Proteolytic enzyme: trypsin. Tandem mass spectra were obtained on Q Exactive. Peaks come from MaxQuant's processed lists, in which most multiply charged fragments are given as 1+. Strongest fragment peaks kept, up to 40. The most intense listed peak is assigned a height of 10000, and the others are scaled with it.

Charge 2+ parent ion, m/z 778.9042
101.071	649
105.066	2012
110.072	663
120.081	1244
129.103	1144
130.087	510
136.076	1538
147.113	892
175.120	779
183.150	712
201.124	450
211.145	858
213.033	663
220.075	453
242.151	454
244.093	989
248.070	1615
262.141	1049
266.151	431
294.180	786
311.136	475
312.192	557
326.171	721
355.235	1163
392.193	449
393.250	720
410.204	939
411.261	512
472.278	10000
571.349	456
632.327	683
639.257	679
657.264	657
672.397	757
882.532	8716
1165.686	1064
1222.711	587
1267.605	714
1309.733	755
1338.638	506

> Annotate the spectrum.
mz,ion
129.103,y1-H2O
130.087,y1-NH3
147.113,y1
183.150,internal-PI-CO
201.124,internal-TV
211.145,internal-PI
220.075,a2
248.070,b2
262.141,y2
294.180,internal-PIT-H2O
312.192,internal-PIT
326.171,internal-PLD
411.261,internal-VPIT
472.278,y4
571.349,y5
657.264,b7-H2O
672.397,y6
882.532,y8
1165.686,y11
1222.711,y12
1309.733,y13

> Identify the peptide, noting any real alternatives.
{"SC[+57.0215]SGPSVPITVPLDK": "99%"}

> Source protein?
Cysteine proteinase (P14658), residues 408 to 422.

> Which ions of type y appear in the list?
y1, y2, y4, y5, y6, y8, y11, y12 and y13.

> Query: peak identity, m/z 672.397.
That's y6 at m/z 672.397, in other words the last 6 residues (TVPLDK), charge 1+.

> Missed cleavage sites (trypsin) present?
None were missed.